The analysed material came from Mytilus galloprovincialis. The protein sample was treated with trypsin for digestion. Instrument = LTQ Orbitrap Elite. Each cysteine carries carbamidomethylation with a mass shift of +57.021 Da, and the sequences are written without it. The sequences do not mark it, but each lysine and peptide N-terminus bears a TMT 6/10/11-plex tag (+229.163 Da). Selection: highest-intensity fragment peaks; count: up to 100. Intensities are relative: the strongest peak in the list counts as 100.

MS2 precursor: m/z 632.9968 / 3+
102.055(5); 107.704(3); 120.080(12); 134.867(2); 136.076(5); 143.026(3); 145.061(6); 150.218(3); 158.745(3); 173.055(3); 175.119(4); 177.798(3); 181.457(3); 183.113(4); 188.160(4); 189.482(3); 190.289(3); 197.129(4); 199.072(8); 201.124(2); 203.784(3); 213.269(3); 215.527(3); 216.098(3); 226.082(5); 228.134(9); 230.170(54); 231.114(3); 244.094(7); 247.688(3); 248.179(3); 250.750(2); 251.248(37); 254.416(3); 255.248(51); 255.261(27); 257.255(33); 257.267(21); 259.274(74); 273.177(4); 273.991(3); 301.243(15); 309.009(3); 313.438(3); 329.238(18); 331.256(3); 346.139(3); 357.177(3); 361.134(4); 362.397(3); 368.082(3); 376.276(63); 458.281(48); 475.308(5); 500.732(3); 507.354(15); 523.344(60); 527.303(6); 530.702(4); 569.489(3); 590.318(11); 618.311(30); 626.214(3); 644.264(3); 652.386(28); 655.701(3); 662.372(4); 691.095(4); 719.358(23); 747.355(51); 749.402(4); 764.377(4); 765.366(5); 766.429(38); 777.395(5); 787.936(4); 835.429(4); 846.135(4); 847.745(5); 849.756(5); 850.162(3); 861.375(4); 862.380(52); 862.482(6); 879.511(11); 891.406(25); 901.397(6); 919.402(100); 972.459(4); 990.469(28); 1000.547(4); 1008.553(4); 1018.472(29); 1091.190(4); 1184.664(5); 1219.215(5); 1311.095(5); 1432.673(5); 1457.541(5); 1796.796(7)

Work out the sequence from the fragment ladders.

In neutral form, the 3+ precursor at m/z 632.9968 has a mass of 1895.969 Da.

y series read C-terminus first; origin at water plus a proton (19.018):
y1 376.276: +357.258 = K(+229.16)
y2 523.344: +147.068 = F
y3 652.386: +129.042 = E
y4 766.429: +114.043 = N
y5 879.511: +113.082 = L/I
Last y ion to MH+: 1017.46 = a gap, left open

b ions read from the N-terminal end; the starting point is a proton (1.007):
b1 329.238: +328.231 = V with the terminal +229.16
b2 458.281: +129.043 = E
b3 618.311: +160.030 = C(+57.02)
b4 747.355: +129.044 = E
b5 862.380: +115.025 = perhaps D
b6 919.402: +57.022 = G
b7 1018.472: +99.070 = V

Together the steps give VECE[gap 115.025]GVLNEFK, with each open stretch written as its mass. L is written for L/I.

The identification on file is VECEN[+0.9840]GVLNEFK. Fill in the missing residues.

Gap 115.025 -> N[+0.9840] (115.027)
Calculated mass 1895.970 Da; observed 1895.969 Da.

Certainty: almost certain
Peak identities:
102.055 imm(E)
120.080 imm(F)
145.061 internal N[+0.9840]G-CO
173.055 internal N[+0.9840]G
216.098 internal NE-CO
226.082 internal NE-H2O
228.134 internal LN
230.170 whole tag
244.094 internal NE
301.243 a(1)
329.238 b(1)
357.177 internal LNE
376.276 y(1)
458.281 b(2)
523.344 y(2)
590.318 a(3)
618.311 b(3)
652.386 y(3)
719.358 a(4)
747.355 b(4)
749.402 y(4)-NH3
766.429 y(4)
862.380 b(5)
862.482 y(5)-NH3
879.511 y(5)
891.406 a(6)
901.397 b(6)-H2O
919.402 b(6)
1018.472 b(7)